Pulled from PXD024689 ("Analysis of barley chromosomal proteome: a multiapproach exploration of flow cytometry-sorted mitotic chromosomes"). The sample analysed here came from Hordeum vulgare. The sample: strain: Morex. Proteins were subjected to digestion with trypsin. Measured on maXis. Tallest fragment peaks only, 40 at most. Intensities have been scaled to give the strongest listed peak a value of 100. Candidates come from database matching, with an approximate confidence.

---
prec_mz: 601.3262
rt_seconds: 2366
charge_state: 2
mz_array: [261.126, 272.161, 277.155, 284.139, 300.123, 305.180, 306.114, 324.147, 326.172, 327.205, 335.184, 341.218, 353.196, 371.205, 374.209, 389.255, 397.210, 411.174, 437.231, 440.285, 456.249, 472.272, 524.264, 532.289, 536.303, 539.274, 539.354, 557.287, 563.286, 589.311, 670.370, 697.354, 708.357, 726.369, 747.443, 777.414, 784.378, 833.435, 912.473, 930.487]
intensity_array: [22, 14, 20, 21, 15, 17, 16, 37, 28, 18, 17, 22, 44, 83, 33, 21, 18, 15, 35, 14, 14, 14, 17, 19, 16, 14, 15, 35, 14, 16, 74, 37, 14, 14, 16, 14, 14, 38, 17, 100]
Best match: TGLPYLWHSK
Assignment confidence: about even
Runners-up: TGLPYIWHSK (about even)
I/L variants: identical fragment masses.
Precursor neutral mass: 1200.638 Da
Peak annotations (first sequence): 930.49 [y7]; 371.21 [y3]; 670.37 [y5]; 353.20 [y3-H2O]; 833.44 [y6]; 697.35 [internal PYLWH]; 324.15 [internal WH]; 557.29 [y4]; 437.23 [internal LWH]; 374.21 [internal LPY]; 261.13 [internal PY]; 277.16 [internal YL]; 912.47 [y7-H2O]; 524.26 [internal LWHS]; 784.38 [internal PYLWHS]; 272.16 [b3]; 539.27 [y4-H2O]